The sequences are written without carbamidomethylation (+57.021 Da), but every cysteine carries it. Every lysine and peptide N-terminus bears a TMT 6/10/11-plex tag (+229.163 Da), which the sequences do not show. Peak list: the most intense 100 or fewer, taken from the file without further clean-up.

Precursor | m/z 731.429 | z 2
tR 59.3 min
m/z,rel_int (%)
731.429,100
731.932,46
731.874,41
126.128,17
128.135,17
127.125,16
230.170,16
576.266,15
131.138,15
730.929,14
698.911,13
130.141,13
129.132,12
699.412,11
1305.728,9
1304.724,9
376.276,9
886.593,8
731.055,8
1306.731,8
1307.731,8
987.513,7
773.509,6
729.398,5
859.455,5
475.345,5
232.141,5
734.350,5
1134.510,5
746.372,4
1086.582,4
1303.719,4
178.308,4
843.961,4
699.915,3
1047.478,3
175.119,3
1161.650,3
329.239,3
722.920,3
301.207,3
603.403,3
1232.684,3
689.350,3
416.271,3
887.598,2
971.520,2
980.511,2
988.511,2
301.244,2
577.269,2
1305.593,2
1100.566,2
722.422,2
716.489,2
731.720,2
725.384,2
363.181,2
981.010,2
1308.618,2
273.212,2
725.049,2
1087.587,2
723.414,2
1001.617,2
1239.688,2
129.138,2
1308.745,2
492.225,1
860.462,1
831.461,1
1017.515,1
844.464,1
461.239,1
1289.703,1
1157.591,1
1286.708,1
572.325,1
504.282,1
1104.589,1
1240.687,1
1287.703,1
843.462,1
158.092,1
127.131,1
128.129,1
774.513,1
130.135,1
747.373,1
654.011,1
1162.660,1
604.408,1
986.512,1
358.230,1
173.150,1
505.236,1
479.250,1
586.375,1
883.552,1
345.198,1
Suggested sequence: ACDLGLQVK
Probability correct: 99%
Other contenders: none
Modifications: only the fixed ones
Chemical formula: C58[13C]8H114N14[15N]2O18S
Theoretical neutral mass: 1460.8427 Da
Fragment matches:
y1	376.276
y2	475.345
y3	603.403
y4	716.489
y5	773.509
y6	886.593
y7	1001.617
y8	1161.650
b1	301.207
b2	461.239
b3	576.266
b4	689.350
b5	746.372
b6	859.455
b7	987.513
b8	1086.582
y3-NH3	586.375
y8-H2O++	572.325
a1	273.212
a6	831.461
precursor-H2O++	722.422
precursor-NH3++	722.920
precursor++	731.429
cleaved tag	230.170
reporter	126.128
reporter	127.125
reporter	127.131
reporter	128.129
reporter	128.135
reporter	129.132
reporter	129.138
reporter	130.135
reporter	130.141
reporter	131.138
b3 iso1	577.269
y3 iso1	604.408
precursor++ iso1	731.932
b5 iso1	747.373
y5 iso1	774.513
b6 iso1	860.462
y6 iso1	887.598
b7 iso1	988.511
b8 iso1	1087.587
y8 iso1	1162.660

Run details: Species sampled: Arabidopsis thaliana. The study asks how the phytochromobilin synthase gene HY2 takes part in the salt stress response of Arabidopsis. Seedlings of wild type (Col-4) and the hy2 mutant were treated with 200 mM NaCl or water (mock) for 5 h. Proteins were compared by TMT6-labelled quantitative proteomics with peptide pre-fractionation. Sample conditions: strain: Col-4; material: seedlings; genotype: wild type; medium: half-strength Murashige and Skoog, 1% sucrose, agar; fraction: 5. Peptides were generated by digestion with trypsin. MS2 spectra: HCD, acquired on Orbitrap Fusion Lumos.